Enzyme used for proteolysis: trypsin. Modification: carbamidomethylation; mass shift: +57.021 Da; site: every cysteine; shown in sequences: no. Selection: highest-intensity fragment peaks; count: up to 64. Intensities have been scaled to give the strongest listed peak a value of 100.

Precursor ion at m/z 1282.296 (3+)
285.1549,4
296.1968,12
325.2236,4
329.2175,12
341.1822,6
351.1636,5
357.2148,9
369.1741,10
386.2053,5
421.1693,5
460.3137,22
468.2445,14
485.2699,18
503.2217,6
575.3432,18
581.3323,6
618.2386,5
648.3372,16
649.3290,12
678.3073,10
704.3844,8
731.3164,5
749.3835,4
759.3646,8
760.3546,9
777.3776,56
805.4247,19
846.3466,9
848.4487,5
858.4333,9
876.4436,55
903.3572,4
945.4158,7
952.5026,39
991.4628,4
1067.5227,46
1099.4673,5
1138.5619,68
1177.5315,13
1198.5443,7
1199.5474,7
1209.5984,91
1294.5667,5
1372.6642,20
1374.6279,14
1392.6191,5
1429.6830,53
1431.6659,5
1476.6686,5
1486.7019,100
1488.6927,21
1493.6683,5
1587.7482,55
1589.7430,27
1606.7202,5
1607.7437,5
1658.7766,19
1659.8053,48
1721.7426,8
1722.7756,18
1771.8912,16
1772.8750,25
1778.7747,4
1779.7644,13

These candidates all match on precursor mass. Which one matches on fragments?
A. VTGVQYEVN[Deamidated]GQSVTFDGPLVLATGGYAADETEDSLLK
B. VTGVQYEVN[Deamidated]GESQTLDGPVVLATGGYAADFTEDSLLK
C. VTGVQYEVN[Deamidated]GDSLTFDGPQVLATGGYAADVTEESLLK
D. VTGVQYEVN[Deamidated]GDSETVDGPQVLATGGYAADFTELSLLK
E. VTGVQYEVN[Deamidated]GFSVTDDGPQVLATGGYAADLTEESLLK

Choice B, VTGVQYEVN[Deamidated]GESQTLDGPVVLATGGYAADFTEDSLLK. b and y ions matched in the spectrum: 10 for A, 24 for B, 7 for C, 7 for D and 7 for E.

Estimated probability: 0.95
Fragment assignments: 285.1549 is internal GVQ | 296.1968 is internal PVV | 329.2175 is a4 | 357.2148 is b4 | 369.1741 is internal DGPV | 386.2053 is internal TGVQ | 421.1693 is internal QYE | 460.3137 is y4 | 468.2445 is b5-NH3 | 485.2699 is b5 | 575.3432 is y5 | 648.3372 is b6 | 704.3844 is y6 | 749.3835 is a7 | 759.3646 is b7-H2O | 760.3546 is b7-NH3 | 777.3776 is b7 | 805.4247 is y7 | 848.4487 is a8 | 858.4333 is b8-H2O | 876.4436 is b8 | 952.5026 is y8 | 991.4628 is b9 | 1067.5227 is y9 | 1138.5619 is y10 | 1177.5315 is b11 | 1209.5984 is y11 | 1372.6642 is y12 | 1374.6279 is b13-H2O | 1392.6191 is b13 | 1429.6830 is y13 | 1476.6686 is b14-NH3 | 1486.7019 is y14 | 1493.6683 is b14 | 1587.7482 is y15 | 1589.7430 is b15-NH3 | 1658.7766 is y16 | 1771.8912 is y17 | 1778.7747 is b17